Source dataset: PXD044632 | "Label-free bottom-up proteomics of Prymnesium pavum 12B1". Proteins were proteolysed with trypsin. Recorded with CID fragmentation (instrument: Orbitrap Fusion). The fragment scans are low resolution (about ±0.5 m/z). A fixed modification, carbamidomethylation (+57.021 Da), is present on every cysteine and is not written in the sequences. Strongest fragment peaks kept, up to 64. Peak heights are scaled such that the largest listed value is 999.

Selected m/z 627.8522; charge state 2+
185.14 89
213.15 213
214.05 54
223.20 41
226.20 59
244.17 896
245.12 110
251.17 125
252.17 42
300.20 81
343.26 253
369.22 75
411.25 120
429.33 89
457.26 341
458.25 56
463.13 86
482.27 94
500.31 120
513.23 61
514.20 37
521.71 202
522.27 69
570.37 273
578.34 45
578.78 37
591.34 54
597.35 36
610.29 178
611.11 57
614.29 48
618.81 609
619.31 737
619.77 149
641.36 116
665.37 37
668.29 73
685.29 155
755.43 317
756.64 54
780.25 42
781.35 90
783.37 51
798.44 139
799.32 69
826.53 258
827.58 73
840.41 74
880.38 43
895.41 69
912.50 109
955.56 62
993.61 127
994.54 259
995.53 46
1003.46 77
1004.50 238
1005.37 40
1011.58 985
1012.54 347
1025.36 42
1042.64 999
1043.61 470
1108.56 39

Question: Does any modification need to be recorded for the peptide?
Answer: None.

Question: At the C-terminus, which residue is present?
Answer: It is lysine (K).

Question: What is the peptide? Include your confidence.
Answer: VLSEANALNVPK, 99%

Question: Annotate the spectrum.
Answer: 185.14 is a2, 213.15 is b2, 226.20 is y2-H2O, 244.17 is y2, 300.20 is b3, 343.26 is y3, 411.25 is b4-H2O, 429.33 is b4, 457.26 is y4, 458.25 is y4 iso1, 482.27 is b5-H2O, 500.31 is b5, 521.71 is y10 2+, 570.37 is y5, 578.34 is y11 2+, 597.35 is b6-NH3, 614.29 is b6, 618.81 is p-H2O 2+, 641.36 is y6, 668.29 is b7-NH3, 685.29 is b7, 755.43 is y7, 781.35 is b8-NH3, 798.44 is b8, 799.32 is b8 iso1, 826.53 is y8, 827.58 is y8 iso1, 895.41 is b9-NH3, 912.50 is b9, 955.56 is y9, 993.61 is b10-H2O, 994.54 is b10-NH3, 995.53 is b10-NH3 iso1, 1011.58 is b10, 1012.54 is b10 iso1, 1042.64 is y10, 1043.61 is y10 iso1, 1108.56 is b11